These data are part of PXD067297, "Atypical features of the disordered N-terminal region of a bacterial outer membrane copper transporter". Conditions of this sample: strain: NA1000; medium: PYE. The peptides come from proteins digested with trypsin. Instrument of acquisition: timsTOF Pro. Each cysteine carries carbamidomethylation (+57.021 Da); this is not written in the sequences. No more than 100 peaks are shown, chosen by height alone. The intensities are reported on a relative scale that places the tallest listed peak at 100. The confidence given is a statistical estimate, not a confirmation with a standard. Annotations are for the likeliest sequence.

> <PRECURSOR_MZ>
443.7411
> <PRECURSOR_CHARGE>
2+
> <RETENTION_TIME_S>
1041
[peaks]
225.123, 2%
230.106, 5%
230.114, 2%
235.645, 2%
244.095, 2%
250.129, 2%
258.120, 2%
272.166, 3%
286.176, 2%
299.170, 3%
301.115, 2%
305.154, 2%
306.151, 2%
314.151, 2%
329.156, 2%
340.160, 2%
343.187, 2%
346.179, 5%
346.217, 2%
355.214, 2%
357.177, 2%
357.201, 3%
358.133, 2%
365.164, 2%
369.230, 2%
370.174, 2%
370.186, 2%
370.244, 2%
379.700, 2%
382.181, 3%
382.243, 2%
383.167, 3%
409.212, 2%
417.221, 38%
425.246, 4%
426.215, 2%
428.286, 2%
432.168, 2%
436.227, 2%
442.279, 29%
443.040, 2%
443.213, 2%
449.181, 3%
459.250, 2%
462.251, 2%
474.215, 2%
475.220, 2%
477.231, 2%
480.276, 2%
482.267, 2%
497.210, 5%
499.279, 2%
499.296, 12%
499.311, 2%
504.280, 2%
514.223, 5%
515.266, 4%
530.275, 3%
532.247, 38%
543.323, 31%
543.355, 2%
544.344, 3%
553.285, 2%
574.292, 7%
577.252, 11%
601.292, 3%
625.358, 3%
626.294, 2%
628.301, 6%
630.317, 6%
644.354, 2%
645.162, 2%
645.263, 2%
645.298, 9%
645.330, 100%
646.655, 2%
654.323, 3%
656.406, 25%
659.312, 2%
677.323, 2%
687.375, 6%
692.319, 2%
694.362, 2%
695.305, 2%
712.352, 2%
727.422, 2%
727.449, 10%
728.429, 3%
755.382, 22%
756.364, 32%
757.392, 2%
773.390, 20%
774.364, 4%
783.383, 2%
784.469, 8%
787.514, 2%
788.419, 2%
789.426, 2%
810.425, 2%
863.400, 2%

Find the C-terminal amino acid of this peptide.
Residue: arginine (R).

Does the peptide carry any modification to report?
No, nothing to report.

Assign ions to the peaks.
y3+ = 346.179, y4+ = 417.221, y5+ = 532.247, y6+ = 645.330, y7+ = 773.390, b7+ = 712.352, y3-NH3+ = 329.156, y6-NH3+ = 628.301, y7-H2O+ = 755.382, y7-NH3+ = 756.364, b2-NH3+ = 225.123, internal-DAN = 301.115, internal-QLD = 357.177, internal-DANG = 358.133

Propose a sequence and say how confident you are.
IQLDANGR (confident, 99%)